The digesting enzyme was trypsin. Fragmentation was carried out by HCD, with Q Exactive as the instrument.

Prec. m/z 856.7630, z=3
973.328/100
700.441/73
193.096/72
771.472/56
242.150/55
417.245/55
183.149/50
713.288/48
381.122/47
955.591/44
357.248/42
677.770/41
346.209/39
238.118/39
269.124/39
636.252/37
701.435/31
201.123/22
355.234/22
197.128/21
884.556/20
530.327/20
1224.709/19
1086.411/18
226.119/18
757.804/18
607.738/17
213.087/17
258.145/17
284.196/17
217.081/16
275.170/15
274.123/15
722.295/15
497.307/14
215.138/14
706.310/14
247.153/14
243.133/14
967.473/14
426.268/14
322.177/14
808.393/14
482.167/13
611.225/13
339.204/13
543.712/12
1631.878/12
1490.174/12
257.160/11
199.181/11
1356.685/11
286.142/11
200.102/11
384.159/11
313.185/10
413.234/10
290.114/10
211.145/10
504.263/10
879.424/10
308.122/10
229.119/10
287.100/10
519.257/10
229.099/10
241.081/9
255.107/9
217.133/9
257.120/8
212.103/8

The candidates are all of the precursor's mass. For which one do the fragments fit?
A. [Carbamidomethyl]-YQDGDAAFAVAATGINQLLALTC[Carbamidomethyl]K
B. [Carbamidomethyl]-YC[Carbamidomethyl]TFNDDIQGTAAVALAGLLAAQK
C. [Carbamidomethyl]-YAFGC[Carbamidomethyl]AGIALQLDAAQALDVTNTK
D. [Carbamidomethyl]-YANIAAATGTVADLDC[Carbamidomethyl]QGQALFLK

Candidate B, [Carbamidomethyl]-YC[Carbamidomethyl]TFNDDIQGTAAVALAGLLAAQK. Matched b and y ions by option: 0 for A, 12 for B, 0 for C and 1 for D.

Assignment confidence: very likely
What each peak is: a1 193.096, int AAV 242.150, y2-H2O 257.160, y2-NH3 258.145, y2 275.170, int VAL 284.196, int AAVA 313.185, y3 346.209, int AVAL 355.234, b2 381.122, y4 417.245, b3 482.167, y5 530.327, b4-H2O 611.225, y7 700.441, y8 771.472, y9 884.556, y10 955.591, b7 973.328, b8 1086.411